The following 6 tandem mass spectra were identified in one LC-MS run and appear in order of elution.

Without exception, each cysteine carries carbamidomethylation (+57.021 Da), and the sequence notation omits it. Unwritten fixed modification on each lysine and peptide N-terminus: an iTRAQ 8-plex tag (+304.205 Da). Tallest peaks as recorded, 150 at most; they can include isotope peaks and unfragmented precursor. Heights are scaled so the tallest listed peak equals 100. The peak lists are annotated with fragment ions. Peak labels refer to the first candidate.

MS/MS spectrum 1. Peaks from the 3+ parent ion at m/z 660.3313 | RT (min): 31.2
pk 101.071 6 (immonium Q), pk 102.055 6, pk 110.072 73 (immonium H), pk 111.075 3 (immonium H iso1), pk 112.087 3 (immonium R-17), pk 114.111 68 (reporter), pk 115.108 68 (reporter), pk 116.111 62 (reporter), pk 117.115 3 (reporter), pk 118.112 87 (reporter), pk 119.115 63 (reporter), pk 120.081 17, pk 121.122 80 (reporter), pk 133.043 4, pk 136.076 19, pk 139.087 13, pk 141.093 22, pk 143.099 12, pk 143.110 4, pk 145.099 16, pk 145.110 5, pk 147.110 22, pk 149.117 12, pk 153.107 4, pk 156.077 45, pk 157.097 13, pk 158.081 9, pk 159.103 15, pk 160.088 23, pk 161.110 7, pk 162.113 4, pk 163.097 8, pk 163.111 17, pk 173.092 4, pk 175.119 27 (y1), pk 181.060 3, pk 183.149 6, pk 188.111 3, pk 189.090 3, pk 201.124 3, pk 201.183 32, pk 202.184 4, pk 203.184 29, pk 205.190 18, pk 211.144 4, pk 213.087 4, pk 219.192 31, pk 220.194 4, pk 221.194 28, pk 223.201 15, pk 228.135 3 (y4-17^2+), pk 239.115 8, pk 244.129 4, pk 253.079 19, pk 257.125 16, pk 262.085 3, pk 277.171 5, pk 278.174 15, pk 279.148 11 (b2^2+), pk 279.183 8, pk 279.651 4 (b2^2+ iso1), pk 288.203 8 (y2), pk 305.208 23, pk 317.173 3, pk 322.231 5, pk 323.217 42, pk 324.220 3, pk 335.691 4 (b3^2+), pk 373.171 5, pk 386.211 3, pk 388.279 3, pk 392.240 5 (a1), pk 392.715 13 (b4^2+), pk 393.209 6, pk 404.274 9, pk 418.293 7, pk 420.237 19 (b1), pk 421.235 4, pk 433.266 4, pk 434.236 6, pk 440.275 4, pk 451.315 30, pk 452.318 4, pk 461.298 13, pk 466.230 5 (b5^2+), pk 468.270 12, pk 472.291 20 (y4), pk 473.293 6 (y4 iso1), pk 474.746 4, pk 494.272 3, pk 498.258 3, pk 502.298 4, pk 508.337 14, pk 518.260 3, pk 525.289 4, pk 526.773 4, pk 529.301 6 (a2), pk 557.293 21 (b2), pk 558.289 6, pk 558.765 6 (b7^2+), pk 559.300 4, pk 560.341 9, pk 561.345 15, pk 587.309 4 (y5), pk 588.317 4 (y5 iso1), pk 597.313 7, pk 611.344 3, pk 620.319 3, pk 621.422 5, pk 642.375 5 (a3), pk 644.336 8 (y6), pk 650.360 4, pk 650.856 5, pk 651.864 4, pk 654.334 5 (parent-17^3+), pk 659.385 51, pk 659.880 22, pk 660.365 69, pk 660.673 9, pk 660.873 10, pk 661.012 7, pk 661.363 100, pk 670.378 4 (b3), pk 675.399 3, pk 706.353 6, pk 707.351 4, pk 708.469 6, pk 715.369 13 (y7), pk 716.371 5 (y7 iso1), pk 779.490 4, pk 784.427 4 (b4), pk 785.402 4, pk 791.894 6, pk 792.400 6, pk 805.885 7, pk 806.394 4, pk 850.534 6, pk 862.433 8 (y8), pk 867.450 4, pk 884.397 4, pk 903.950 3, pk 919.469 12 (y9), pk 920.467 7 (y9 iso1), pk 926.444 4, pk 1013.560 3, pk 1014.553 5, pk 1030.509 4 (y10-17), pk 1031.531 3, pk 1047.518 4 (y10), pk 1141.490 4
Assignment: DHINM(+15.99)QGFAGDSPLR picked at isotope +1
Reliability: near certain
Molecular formula: C77[13C]7H132N25[15N]O27S
From protein: Purine nucleoside phosphorylase (C7M84_015687, A0A3R7M3L2)
Protein positions: 159-173

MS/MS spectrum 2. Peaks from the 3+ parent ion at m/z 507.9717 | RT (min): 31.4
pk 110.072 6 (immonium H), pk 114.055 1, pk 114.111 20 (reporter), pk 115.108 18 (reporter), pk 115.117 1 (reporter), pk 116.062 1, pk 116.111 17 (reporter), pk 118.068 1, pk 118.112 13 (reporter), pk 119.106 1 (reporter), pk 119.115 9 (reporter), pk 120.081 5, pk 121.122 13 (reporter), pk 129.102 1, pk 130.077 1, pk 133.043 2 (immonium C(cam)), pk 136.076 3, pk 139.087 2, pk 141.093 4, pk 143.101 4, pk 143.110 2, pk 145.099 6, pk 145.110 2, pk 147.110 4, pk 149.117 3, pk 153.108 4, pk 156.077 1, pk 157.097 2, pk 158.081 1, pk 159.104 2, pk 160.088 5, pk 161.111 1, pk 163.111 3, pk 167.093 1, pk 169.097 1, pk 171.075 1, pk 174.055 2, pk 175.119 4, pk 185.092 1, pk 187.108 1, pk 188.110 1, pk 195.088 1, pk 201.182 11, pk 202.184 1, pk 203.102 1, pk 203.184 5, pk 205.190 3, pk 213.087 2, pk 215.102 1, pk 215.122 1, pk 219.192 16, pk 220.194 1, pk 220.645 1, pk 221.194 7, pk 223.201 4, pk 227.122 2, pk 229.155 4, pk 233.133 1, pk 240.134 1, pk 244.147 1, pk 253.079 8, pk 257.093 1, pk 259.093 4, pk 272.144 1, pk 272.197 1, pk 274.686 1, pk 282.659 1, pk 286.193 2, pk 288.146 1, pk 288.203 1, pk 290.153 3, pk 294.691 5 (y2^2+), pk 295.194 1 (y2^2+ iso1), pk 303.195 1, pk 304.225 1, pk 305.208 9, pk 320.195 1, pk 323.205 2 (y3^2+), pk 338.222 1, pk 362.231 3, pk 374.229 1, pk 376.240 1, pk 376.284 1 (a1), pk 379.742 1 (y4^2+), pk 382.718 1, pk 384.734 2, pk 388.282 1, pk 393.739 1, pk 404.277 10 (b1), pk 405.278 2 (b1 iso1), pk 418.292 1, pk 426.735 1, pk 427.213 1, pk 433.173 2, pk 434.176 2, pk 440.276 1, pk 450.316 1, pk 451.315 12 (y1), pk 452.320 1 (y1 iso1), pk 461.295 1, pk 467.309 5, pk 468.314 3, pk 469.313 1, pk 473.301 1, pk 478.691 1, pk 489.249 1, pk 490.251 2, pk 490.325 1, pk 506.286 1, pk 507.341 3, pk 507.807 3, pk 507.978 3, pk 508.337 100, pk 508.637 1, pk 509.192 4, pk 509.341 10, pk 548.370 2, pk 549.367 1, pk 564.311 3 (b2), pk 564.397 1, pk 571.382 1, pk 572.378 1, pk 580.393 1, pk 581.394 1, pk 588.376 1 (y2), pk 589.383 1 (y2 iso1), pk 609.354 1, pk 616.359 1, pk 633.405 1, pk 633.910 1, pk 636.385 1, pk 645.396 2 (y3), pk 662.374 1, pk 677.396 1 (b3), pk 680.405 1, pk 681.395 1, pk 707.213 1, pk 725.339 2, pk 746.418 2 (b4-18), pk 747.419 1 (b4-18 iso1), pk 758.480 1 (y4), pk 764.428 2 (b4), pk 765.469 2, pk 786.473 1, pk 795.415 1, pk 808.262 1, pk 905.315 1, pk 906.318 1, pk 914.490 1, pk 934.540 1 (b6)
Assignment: VCLSLGHK
Reliability: near certain
Molecular formula: C53[13C]14H116N18[15N]2O17S
Precursor error: -1.7 ppm

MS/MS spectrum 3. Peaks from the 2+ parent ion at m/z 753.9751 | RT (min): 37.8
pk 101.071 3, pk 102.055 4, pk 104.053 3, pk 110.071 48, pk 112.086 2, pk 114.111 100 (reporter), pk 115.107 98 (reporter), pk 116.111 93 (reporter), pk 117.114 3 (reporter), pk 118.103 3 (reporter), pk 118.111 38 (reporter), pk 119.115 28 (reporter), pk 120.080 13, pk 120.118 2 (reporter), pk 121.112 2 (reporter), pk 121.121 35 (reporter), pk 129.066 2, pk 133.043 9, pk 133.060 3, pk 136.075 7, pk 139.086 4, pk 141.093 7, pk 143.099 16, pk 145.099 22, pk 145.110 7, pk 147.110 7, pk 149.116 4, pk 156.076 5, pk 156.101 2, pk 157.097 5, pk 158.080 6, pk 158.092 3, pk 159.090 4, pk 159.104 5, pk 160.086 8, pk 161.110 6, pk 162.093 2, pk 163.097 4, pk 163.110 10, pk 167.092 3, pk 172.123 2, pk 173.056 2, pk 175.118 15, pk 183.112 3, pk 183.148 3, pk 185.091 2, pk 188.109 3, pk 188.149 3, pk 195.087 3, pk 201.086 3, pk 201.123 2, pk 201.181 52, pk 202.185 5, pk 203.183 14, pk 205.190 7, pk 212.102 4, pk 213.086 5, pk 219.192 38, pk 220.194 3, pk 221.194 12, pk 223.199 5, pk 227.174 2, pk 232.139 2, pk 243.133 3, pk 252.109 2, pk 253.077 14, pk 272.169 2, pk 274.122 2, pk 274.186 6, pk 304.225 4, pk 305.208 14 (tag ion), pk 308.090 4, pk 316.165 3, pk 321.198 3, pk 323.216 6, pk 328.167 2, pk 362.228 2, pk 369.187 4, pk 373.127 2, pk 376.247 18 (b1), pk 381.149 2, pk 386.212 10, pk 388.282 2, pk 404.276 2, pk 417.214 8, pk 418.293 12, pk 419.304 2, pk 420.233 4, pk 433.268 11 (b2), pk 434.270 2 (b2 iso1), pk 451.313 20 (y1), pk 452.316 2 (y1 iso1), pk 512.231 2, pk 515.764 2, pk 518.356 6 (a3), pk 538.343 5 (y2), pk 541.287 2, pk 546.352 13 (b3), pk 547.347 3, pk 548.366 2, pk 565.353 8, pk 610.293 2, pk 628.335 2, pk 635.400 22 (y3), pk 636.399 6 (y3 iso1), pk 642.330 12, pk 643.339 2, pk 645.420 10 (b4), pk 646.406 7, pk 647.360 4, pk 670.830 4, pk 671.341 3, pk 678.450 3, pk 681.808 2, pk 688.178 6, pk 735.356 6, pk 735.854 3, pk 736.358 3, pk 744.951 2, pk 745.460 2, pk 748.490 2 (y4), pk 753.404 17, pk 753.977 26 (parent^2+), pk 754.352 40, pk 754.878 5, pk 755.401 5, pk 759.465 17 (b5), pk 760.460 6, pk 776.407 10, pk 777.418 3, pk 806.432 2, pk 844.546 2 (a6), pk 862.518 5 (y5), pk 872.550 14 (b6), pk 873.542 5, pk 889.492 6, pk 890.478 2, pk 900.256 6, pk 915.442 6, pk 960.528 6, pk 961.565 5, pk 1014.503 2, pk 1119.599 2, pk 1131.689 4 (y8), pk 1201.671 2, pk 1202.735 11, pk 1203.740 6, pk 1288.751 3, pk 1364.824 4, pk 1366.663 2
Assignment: AGLVNLPSK
Reliability: near certain
Molecular formula: C54[13C]14H119N17[15N]2O18
Precursor error: -2.3 ppm
From protein: Vacuolar ATP synthase subunit B K form (C7M84_017243, A0A423SKV8)
Protein positions: 188-196

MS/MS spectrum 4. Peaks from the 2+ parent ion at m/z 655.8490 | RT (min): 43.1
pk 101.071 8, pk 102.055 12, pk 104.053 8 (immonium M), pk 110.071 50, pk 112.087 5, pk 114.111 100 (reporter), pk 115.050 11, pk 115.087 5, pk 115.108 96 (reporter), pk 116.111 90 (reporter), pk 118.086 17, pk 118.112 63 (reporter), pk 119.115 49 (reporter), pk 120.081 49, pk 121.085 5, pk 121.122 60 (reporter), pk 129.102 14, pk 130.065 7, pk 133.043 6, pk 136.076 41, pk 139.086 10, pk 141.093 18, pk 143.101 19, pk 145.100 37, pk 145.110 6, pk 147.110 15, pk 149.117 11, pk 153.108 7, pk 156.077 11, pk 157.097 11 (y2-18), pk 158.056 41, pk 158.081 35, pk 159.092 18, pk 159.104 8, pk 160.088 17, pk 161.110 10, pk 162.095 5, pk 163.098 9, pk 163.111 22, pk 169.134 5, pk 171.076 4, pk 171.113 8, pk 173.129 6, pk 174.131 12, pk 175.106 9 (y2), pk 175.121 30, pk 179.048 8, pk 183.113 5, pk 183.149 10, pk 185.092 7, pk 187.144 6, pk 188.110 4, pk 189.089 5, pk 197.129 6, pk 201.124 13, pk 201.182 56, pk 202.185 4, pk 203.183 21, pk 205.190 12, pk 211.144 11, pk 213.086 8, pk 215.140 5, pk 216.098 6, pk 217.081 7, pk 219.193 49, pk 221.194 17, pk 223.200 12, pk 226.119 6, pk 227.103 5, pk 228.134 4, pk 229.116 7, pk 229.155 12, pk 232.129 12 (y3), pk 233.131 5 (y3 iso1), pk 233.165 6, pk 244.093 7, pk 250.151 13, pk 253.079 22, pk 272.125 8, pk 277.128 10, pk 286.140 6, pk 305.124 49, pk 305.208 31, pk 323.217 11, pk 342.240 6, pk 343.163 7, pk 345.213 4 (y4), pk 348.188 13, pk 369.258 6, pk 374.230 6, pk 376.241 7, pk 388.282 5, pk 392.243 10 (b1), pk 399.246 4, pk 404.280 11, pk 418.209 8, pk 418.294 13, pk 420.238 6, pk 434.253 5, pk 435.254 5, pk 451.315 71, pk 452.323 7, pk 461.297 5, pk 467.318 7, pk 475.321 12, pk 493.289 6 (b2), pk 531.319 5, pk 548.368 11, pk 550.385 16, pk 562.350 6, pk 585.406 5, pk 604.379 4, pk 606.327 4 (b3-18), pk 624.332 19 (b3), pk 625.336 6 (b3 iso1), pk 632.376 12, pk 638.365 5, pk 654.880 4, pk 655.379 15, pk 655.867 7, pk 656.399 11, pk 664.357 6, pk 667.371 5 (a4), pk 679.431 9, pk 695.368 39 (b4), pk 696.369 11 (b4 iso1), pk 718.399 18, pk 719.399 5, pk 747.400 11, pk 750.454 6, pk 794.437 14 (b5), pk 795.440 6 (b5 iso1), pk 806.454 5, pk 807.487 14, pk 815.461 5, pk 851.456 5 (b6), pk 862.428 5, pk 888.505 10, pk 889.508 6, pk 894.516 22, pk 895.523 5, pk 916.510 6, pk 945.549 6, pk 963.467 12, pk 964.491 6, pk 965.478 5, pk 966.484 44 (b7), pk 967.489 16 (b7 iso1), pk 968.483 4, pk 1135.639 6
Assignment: STMAVGDLGGV
Reliability: very likely
Molecular formula: C48[13C]7H95N14[15N]O19S
Precursor error: -1.5 ppm
From protein: Putative phospholipase A-2-activating protein-like (C7M84_013303, A0A423SWC9)
Protein positions: 299-309

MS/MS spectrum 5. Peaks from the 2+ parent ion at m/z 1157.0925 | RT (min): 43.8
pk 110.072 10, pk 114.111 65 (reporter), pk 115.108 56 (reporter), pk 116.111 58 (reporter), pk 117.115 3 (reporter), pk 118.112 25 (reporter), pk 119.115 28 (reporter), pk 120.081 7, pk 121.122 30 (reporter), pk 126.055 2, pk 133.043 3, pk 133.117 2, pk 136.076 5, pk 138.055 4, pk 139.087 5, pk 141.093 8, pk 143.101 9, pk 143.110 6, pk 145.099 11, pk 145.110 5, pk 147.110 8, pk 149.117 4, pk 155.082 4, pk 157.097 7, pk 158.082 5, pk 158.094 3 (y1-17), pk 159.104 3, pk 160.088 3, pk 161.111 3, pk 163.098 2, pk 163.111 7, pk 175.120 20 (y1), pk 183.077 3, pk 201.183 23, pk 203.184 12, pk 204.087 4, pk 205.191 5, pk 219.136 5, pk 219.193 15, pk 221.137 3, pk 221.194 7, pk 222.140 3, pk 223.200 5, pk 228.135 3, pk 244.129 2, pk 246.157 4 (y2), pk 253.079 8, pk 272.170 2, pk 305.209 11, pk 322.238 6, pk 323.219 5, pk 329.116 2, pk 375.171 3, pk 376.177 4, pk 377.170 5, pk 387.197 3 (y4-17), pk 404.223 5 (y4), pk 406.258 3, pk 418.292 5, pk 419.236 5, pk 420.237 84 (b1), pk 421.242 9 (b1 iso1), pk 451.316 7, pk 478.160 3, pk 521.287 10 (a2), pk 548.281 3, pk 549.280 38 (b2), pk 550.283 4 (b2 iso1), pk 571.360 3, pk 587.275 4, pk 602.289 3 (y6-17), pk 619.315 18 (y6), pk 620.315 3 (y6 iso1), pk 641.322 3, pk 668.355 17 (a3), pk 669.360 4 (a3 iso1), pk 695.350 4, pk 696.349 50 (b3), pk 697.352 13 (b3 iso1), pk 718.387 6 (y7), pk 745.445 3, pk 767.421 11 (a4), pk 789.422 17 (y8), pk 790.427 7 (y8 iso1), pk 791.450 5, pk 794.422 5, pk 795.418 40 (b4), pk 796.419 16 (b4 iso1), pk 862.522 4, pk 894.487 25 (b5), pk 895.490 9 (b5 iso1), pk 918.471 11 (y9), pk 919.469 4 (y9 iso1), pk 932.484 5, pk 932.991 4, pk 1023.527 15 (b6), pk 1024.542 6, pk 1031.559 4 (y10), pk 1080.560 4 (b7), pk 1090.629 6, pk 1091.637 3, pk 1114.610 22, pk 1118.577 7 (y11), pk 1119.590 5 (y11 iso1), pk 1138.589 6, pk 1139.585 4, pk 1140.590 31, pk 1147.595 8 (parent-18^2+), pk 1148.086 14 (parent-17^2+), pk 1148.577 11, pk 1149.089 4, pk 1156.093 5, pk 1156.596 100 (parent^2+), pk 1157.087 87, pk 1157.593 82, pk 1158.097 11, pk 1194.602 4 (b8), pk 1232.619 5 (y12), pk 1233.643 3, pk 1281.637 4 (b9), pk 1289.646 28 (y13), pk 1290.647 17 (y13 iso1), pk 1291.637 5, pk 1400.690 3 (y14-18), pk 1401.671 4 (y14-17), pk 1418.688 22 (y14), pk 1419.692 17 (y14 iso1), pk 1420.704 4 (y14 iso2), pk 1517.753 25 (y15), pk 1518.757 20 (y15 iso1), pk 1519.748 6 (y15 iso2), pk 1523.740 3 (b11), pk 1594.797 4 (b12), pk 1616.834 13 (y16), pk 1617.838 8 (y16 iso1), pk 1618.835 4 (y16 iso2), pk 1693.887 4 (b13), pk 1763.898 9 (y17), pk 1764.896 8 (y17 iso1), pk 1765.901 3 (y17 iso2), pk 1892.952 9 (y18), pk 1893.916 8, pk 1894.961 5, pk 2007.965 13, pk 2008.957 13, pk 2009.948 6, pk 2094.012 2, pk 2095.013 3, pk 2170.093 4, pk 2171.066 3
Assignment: DEFVVEGNSIEAVSQSAAR picked at isotope +1
Reliability: near certain
Molecular formula: C91[13C]7H158N27[15N]O36
From protein: Large ribosomal subunit protein uL6 (C7M84_012388, A0A3R7M1R2)
Protein positions: 143-161

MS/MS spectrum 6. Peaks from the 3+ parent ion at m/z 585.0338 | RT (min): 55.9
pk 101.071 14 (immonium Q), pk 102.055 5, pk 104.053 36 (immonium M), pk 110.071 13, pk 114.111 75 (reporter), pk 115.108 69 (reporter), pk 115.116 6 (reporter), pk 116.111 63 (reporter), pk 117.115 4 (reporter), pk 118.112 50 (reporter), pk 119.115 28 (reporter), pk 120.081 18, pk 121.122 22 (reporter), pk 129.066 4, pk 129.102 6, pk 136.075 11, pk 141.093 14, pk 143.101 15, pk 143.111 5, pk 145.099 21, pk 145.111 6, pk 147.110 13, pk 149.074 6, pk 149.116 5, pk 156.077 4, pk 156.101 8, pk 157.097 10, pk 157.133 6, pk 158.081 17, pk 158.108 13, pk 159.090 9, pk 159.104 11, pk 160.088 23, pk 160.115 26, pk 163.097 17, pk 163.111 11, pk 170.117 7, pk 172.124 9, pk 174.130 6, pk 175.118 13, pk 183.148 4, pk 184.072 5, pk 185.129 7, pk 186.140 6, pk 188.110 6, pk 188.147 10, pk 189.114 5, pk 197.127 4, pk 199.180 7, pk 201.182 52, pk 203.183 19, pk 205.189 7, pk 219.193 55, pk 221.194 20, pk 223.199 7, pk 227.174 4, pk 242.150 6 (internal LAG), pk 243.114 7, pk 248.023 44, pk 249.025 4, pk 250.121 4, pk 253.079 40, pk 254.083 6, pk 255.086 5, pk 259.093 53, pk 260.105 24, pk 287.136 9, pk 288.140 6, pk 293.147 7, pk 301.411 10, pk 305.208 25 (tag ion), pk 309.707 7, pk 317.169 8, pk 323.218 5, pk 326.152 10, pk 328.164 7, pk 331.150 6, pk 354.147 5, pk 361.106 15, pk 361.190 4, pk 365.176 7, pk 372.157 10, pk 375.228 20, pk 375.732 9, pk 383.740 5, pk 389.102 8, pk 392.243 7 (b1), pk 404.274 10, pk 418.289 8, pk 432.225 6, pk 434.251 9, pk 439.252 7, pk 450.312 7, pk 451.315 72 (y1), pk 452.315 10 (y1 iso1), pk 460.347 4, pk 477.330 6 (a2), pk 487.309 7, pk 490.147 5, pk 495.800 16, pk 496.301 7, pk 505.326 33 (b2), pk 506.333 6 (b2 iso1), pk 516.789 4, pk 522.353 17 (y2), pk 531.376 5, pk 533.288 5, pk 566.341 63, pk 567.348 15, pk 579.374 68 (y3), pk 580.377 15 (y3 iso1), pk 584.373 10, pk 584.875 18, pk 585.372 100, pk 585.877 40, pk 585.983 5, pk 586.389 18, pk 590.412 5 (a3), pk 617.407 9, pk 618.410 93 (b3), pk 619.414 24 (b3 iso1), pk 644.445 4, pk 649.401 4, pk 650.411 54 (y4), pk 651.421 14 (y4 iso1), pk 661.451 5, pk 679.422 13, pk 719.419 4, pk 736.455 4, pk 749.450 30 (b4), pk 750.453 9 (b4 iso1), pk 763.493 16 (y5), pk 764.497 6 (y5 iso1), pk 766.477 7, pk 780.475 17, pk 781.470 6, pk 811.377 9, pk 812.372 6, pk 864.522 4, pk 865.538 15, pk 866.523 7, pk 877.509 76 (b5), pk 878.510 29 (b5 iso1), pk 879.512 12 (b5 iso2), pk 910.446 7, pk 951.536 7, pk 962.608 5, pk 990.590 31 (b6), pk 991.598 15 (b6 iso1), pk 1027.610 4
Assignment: SLIMQLLAGAK
Reliability: near certain
Molecular formula: C65[13C]14H141N19[15N]2O20S
Precursor error: +0.2 ppm

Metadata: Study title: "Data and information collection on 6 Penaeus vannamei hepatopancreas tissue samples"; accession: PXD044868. Organism(s): Penaeus vannamei. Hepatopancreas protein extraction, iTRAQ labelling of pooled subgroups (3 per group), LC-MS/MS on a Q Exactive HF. The sample: material: hepatopancreas; treatment: white spot syndrome virus infection; time: 12 h post infection. The proteins were cleaved with trypsin. Acquired on Q Exactive HF.